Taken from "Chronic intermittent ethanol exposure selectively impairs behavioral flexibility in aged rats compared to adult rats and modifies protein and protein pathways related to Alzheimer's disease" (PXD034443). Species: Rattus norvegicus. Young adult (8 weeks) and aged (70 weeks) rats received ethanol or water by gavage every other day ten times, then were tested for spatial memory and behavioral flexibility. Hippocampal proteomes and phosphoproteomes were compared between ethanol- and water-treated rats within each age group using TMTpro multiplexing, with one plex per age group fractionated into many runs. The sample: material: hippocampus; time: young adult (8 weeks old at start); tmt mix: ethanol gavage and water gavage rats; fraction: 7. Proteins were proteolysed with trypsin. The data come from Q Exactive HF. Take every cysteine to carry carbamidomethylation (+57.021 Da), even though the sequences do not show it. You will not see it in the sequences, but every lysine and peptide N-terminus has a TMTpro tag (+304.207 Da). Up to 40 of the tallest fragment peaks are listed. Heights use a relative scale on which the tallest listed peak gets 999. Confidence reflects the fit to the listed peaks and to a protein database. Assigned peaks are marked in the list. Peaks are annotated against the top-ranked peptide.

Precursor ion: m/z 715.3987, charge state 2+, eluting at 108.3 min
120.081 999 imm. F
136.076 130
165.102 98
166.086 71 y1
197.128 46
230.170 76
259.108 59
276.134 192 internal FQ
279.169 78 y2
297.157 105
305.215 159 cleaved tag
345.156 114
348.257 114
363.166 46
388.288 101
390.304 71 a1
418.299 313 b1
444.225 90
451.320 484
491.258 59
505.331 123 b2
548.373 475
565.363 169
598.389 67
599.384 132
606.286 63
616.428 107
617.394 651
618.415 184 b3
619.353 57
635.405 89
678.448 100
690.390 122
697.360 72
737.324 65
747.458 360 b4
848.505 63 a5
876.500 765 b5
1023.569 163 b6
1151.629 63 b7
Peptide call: LSLEEFQLF (0.99)
Monoisotopic mass: 1428.7825 Da
Intensity explained: 49%
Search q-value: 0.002
Taxon: Rattus norvegicus
Precursor neutral mass: 1428.783 Da
Order not shown by the fragments: none